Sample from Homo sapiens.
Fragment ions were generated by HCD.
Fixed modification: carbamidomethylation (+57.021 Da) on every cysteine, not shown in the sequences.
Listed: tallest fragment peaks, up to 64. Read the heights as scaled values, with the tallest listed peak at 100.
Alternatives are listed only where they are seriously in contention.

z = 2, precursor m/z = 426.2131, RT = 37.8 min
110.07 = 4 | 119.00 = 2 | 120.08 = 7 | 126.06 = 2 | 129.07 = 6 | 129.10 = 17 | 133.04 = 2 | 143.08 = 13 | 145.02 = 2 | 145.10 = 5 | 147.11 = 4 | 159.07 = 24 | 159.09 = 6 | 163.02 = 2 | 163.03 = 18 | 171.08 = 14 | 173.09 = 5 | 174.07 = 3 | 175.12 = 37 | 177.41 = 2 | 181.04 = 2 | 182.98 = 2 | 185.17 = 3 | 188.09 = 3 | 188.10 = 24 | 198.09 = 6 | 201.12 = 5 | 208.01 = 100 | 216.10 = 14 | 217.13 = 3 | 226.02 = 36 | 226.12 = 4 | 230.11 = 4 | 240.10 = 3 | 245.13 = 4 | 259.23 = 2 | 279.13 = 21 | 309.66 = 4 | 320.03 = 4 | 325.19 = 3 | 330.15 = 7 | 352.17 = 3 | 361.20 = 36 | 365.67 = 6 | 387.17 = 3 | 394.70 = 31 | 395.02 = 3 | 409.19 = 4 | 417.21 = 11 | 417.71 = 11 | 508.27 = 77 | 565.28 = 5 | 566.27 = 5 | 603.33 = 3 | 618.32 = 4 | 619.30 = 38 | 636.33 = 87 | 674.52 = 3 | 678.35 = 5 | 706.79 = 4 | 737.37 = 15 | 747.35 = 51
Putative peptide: (+43.01)-ATQFWR
How sure: very strong
Could also be: none
Modifications: carbamylation on the N-terminus; Molecular formula: C39H54N12O10; Explained intensity: 45%; Organism: Homo sapiens; Precursor neutral mass: 850.412 Da
Peak annotations: immonium F = 120.08; immonium W = 159.09; y1 = 175.12; a2 = 188.10; b2-H2O = 198.09; b2 = 216.10; internal-TQ = 230.11; y2 = 361.20; prec-H2O^2+ = 417.21; prec-H2O^2+ isotope = 417.71; y3 = 508.27; y4-NH3 = 619.30; y4 = 636.33; y5 = 737.37